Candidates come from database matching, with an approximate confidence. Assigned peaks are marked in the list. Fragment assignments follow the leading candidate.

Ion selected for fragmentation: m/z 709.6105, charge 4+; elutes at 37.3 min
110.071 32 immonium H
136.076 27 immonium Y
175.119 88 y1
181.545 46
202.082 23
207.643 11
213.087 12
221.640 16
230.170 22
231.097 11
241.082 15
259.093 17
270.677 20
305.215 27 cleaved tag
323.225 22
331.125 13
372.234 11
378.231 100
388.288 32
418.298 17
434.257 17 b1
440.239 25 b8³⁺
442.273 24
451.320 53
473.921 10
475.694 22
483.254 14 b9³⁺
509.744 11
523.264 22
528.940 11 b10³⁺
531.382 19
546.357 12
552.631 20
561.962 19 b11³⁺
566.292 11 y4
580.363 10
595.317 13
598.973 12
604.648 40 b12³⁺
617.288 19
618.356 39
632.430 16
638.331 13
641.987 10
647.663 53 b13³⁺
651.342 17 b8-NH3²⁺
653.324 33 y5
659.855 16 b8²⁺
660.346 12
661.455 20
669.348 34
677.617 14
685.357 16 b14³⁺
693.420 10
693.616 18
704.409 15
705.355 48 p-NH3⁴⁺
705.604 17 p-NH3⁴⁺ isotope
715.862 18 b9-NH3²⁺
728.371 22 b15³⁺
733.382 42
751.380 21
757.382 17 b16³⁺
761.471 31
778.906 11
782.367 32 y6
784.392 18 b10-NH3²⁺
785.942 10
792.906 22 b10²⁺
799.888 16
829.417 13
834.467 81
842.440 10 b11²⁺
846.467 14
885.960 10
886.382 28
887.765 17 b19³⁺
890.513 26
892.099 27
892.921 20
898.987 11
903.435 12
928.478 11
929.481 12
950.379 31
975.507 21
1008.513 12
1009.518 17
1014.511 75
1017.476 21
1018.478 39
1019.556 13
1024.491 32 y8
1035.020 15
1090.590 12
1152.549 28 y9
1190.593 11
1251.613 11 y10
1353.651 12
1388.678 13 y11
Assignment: [TMTpro]-ERELSQRDEHVQELESYIDR
Chance of being right: 99%
Modifications: a TMTpro tag on the N-terminus
Intensity explained: 33%
Bond coverage: 11 of 19
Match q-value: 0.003
From protein: Rab11 family-interacting protein 5 (Rab11fip5, Q8R361)
Location: 605-624
Taxon: Mus musculus

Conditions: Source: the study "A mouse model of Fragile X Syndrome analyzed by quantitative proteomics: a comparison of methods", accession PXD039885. Sample organism: Mus musculus. Recorded for this sample: material: cerebellum; tmt mix: wild type and Fmr1 knockout. The digesting enzyme was trypsin. Instrument: Orbitrap Eclipse (fragmentation by HCD).